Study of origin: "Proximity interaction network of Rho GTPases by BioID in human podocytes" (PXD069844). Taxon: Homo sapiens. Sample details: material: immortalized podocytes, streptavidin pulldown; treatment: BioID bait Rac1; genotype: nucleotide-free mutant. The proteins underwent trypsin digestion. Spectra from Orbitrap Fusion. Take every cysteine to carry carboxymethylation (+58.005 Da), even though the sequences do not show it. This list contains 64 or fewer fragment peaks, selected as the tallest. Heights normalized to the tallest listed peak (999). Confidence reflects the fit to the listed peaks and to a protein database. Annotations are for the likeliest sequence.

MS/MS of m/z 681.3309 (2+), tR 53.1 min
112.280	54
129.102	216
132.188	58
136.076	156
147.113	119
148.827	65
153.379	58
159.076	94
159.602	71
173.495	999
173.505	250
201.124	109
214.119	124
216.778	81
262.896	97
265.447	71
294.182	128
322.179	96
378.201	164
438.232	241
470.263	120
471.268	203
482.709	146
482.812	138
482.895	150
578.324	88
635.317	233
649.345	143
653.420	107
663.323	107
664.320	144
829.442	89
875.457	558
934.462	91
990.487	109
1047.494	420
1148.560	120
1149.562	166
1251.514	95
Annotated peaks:
y1-H2O: 129.102
y1: 147.113
b3: 214.119
y4: 378.201
y9(2+): 438.232
y6: 578.324
y7: 649.345
y9: 875.457
y10: 990.487
y11: 1047.494
y12: 1148.560
y12 M+1: 1149.562
Candidate: GGVTGS(fo)PEASISGSK
Assignment confidence: 0.90
Modifications: formylation on S6
Chemical formula: C55H92N16O24
Bonds covered: 8 of 14
Source protein: Neuroblast differentiation-associated protein AHNAK (AHNAK, Q09666)
Protein positions: 5726-5740
Precursor neutral mass: 1360.647 Da